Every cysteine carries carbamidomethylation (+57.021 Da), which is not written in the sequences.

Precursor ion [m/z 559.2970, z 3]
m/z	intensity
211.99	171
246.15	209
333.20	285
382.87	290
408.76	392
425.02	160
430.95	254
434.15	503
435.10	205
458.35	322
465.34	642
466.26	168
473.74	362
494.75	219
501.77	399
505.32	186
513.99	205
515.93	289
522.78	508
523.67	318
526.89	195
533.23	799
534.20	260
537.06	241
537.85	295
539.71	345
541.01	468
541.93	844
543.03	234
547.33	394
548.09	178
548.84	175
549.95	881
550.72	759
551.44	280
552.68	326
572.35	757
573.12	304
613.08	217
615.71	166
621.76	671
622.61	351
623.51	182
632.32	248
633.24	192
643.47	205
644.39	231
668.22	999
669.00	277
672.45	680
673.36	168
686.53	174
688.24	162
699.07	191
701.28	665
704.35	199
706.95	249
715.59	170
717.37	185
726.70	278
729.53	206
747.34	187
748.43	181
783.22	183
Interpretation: DRYPGVQIDVVTSAR (99%)
Molecular formula: C72H118N22O24
Error: +0.1 ppm
Share of listed intensity explained: 32%
Bond coverage: 8 of 14
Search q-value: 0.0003
Ion assignments:
y_2 246.15
y_3 333.20
b_7++ 408.76
y_8++ 430.95
y_4 434.15
b_8++ 465.34
y_9++ 494.75
b_9++ 522.78
y_5 533.23
y_5 isotope 534.20
b_10++ 572.35
b_11++ or y_12++ 621.76
y_6 632.32
b_12++ 672.45
b_6 688.24
y_7 747.34

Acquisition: The digest was prepared with trypsin. Fragmented using CID. Fragments were measured at unit resolution, so match them within 0.5 m/z.